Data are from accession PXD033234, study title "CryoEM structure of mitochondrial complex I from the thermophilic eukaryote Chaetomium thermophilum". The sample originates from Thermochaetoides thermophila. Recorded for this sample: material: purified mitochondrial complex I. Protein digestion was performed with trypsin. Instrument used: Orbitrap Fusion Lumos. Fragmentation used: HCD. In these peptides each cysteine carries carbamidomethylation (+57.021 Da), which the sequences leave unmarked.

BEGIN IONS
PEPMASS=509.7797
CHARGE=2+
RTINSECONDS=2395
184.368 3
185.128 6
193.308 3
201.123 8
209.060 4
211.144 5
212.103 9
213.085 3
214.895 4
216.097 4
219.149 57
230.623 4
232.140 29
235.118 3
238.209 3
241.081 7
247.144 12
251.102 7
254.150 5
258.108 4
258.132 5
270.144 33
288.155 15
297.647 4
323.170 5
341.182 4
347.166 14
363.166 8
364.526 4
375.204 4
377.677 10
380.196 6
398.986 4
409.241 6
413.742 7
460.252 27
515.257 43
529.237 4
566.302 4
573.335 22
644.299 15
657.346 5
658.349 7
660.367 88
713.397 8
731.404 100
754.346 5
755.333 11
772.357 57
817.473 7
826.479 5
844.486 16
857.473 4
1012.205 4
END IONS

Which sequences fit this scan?
SSIASLLDGR (99%)

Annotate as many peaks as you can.
internal-IA at 185.128, internal-SI at 201.123, y2 at 232.140, b3-H2O at 270.144, b3 at 288.155, b4-H2O at 341.182, y3 at 347.166, y8-H2O 2+ at 413.742, y4 at 460.252, y5 at 573.335, y6 at 660.367, y7-H2O at 713.397, y7 at 731.404, y8-H2O at 826.479, y8 at 844.486

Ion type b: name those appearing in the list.
b3.

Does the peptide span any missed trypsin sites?
None were missed.